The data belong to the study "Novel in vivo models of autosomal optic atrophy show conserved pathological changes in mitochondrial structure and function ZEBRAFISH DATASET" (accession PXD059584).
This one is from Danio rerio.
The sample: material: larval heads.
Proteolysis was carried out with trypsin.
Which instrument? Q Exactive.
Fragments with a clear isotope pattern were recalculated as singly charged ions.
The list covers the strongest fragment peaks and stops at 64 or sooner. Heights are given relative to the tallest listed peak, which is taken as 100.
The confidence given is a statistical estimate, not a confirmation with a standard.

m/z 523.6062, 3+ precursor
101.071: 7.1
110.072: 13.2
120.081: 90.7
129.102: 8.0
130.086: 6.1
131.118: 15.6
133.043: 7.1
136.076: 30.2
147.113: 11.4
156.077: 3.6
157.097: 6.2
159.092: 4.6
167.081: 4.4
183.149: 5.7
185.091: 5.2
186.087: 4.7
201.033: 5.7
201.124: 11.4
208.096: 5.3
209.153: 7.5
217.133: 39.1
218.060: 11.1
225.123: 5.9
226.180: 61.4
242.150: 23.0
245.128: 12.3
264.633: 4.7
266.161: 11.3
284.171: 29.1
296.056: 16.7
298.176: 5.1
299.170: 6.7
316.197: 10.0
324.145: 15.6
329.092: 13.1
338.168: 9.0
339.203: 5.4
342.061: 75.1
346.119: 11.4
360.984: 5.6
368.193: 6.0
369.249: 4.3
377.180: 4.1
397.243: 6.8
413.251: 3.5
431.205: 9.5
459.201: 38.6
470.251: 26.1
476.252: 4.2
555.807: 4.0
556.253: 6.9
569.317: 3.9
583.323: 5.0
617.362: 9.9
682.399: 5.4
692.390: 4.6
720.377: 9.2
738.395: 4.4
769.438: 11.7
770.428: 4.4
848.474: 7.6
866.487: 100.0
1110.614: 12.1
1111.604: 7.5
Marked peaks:
101.07	immonium Q
110.07	immonium H
120.08	immonium F
129.10	y1-H2O
130.09	y1-NH3
133.04	immonium C(cam)
147.11	y1
157.10	int(PS-CO)
159.09	immonium W
167.08	int(PS-H2O)
185.09	int(PS)
186.09	int(QG)
201.12	int(SL)
217.13	int(PF-CO)
218.06	int(GC(+57.02))
225.12	b2-NH3
242.15	b2
245.13	int(PF)
266.16	y2-H2O
284.17	y2
298.18	int(PSL)
299.17	b3
324.15	int(WH)
346.12	int(QGC(+57.02))
397.24	int(PSLV)
431.21	a4
459.20	b4
470.25	y3
555.81	y9^2
556.25	b5
569.32	y4
583.32	int(PSLVW)
682.40	y5
720.38	int(PSLVWH)
769.44	y6
848.47	y7-H2O
866.49	y7
1110.61	y9
Candidate peptides:
* IQGC(+57.02)PFPSLVWHK (0.99)
Theoretical neutral mass: 1567.7970 Da; Error: -0.1 ppm; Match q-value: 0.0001; Observed mass: 1567.797 Da; Order taken from the database: I1-Q2